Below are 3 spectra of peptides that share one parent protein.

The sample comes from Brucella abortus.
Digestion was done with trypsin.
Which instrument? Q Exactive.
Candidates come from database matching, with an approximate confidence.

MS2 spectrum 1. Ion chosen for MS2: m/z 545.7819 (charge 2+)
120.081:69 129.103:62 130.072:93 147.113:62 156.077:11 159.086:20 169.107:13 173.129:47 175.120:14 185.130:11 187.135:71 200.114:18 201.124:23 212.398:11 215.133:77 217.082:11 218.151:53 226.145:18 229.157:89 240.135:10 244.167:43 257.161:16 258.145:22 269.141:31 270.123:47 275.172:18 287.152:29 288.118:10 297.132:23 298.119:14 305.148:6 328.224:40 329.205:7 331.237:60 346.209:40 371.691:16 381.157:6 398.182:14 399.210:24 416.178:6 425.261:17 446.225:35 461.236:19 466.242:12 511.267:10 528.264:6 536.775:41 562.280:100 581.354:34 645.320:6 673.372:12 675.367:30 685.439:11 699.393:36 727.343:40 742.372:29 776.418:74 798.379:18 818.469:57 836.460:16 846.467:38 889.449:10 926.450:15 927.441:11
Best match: QWTITDAQK
Assignment confidence: very strong
Not ruled out: n/a
Ion assignments:
129.103: y1-18
147.113: y1
257.161: y2-18
258.145: y2-17
275.172: y2
287.152: a2
288.118: internal-TDA
297.132: b2-18
298.119: b2-17
346.209: y3
398.182: b3-18
416.178: internal-TDAQ
461.236: y4
511.267: b4-18
536.775: p-18^2
562.280: y5
675.367: y6
727.343: b6-18
776.418: y7
798.379: b7-18
926.450: b8-18

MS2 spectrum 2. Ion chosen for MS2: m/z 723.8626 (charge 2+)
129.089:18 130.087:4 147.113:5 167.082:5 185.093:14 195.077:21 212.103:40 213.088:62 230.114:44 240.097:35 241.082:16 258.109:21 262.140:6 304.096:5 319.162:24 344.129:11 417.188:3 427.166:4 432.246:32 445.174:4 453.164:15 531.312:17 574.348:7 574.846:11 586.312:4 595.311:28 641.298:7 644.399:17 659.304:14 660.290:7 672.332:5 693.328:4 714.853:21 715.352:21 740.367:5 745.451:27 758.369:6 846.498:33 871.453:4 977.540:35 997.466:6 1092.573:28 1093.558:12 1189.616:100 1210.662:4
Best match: QEPDMTTLVLGDK
Assignment confidence: very strong
Not ruled out: n/a
Ion assignments:
130.087: y1-17
147.113: y1
185.093: internal-PD-28
213.088: internal-PD
230.114: a2
240.097: b2-18
241.082: b2-17
258.109: b2
262.140: y2
319.162: y3
344.129: internal-PDM
432.246: y4
445.174: internal-PDMT
453.164: b4-17
531.312: y5
586.312: y11-18^2
595.311: y11^2
644.399: y6
659.304: internal-PDMTTL
714.853: p-18^2
715.352: p-17^2
745.451: y7
846.498: y8
977.540: y9
997.466: b9-18
1092.573: y10
1189.616: y11

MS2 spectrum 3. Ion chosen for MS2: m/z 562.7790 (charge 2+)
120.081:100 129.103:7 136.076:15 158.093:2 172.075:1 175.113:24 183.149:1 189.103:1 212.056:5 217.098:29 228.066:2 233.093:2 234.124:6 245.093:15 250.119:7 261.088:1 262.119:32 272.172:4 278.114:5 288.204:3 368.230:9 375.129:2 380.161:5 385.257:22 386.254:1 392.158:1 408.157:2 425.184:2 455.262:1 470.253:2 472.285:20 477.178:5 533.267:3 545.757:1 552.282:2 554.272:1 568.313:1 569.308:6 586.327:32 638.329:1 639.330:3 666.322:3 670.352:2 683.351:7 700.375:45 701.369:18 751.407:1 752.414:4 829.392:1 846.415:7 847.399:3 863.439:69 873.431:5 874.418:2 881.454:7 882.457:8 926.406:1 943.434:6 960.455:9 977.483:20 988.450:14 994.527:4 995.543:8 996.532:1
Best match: FNYNNSPIR
Assignment confidence: very strong
Not ruled out: n/a
Ion assignments:
120.081: immonium F
136.076: immonium Y
158.093: y1-17
234.124: a2
245.093: b2-17
250.119: internal-NY-28
262.119: b2
278.114: internal-NY
288.204: y2
368.230: y3-17
385.257: y3
392.158: internal-NYN
408.157: b3-17
425.184: b3
455.262: y4-17
472.285: y4
569.308: y5-17
586.327: y5
683.351: y6-17
700.375: y6
846.415: y7-17
863.439: y7
960.455: y8-17
977.483: y8

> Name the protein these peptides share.
Outer membrane lipoprotein carrier protein LolA (BruAb1_1978, Q57AQ2).

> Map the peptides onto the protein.
FNYNNSPIR (98-106), QEPDMTTLVLGDK (154-166), QWTITDAQK (187-195).

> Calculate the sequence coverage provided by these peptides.
Sequence coverage is 13% (31 of 230 residues).